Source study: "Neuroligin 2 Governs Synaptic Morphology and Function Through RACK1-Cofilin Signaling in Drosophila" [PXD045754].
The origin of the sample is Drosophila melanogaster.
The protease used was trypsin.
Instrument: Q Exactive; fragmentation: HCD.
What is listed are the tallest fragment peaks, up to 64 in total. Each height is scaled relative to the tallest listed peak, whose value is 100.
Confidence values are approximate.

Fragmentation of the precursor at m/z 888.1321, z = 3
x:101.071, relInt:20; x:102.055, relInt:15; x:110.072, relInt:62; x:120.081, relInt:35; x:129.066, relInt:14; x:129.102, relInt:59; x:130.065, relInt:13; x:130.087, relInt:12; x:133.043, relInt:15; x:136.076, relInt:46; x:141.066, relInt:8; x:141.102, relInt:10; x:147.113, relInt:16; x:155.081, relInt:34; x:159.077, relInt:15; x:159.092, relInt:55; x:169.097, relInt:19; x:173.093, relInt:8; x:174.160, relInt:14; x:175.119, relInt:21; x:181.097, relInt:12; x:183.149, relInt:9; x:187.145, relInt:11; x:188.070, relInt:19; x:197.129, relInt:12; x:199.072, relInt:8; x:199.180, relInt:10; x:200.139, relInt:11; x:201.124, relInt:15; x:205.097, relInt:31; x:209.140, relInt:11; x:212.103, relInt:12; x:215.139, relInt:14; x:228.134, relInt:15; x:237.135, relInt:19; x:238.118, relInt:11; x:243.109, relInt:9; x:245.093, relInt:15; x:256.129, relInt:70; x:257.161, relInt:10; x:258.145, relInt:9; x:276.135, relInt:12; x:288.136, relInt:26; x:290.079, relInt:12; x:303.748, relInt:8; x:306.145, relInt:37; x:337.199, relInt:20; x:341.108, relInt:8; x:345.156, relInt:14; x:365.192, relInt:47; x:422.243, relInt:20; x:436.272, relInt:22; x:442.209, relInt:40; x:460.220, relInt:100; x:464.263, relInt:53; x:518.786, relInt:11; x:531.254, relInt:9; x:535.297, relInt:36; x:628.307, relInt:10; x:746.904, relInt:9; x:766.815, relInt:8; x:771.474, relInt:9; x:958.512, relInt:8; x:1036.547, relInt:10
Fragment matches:
mz,ion
205.10,y1 +W
306.15,y2 +T
460.22,y4 +PG
531.25,y5 +A
628.31,y6 +P
129.07,b2 +GA
228.13,b3 +V
365.19,b4 +H
464.26,b5 +V
535.30,b6 +A
518.79,b11(2+)
746.90,b16(2+)
288.14,y2-18
345.16,y3-18
442.21,y4-18
101.07,a2
200.14,a3
337.20,a4
141.07,SA-18 internal
141.10,AP-28 internal
155.08,PG internal
159.08,SA internal
169.10,AP internal
209.14,VH-28 internal
237.14,VH internal
238.12,PGT-18 internal
256.13,PGT internal
258.15,ASV internal
102.06,Imm-E
110.07,Imm-H
159.09,Imm-W
Leading candidate: GAVHVAPLPGHVQSAASVNLEPAPGTW [good, 90%]
Mods: none
Monoisotopic mass: 2661.3663 Da
Mass error: +3.1 ppm
Share of listed intensity explained: 62%